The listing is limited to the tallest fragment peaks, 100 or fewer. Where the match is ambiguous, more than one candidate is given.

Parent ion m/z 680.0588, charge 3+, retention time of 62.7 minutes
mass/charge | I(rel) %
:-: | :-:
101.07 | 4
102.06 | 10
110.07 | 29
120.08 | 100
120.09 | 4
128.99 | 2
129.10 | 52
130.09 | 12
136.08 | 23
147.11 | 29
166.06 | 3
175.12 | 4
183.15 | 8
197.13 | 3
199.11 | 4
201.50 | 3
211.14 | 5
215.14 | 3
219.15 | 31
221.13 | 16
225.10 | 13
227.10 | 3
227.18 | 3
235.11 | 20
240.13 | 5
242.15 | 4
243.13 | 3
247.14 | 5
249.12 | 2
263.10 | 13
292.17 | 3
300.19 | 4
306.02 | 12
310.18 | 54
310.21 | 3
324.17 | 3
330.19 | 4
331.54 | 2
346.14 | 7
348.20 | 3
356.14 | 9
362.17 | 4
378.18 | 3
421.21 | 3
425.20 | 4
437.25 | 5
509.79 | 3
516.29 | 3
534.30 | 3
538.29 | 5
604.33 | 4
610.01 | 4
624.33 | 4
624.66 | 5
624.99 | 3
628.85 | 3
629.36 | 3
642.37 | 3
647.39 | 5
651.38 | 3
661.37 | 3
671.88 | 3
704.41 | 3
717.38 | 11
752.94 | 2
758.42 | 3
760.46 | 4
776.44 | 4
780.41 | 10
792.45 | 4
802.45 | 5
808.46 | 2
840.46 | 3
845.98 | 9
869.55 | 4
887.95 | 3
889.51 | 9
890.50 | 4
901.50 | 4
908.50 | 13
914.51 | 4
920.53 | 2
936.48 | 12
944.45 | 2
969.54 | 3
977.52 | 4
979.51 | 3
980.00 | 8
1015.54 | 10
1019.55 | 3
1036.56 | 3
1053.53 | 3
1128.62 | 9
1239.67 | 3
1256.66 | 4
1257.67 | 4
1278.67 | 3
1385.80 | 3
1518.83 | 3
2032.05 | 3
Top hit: LPHSVLLEIQKELLDYK (0.99)
Chemical formula: C95H156N22O27
Theoretical neutral mass: 2037.1510 Da
Mass error: +1.7 ppm
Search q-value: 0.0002
Source protein: Phosphoserine aminotransferase (PSAT1, Q9Y617)
Position in protein: 17-33
Species: Homo sapiens
Precursor neutral mass: 2037.155 Da
Residues the ladder does not order: L1-P2, S4-V5
Labelled peaks:
y1 147.11
y2 310.18
y3 425.20
y4 538.29
y5 651.38
y6 780.41
y7 908.50
y8 1036.56
y10 1278.67
y12^2 752.94
y14^2 845.98
y15^2 914.51
y15^3 610.01
b2 211.14
b3 348.20
b5 534.30
b6 647.39
b8 889.51
y1-18 129.10
y1-17 130.09
y7-18 890.50
y8-17 1019.55
y8-18^2 509.79
b3-18 330.19
b5-18 516.29
a2 183.15
SVL internal 300.19
HSV internal 324.17
HSVL internal 437.25
Imm-Q 101.07
Imm-E 102.06
Imm-H 110.07
Imm-Y 136.08

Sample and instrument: The sample originates from Homo sapiens. The enzyme used for digestion was trypsin. MS used: Q Exactive HF.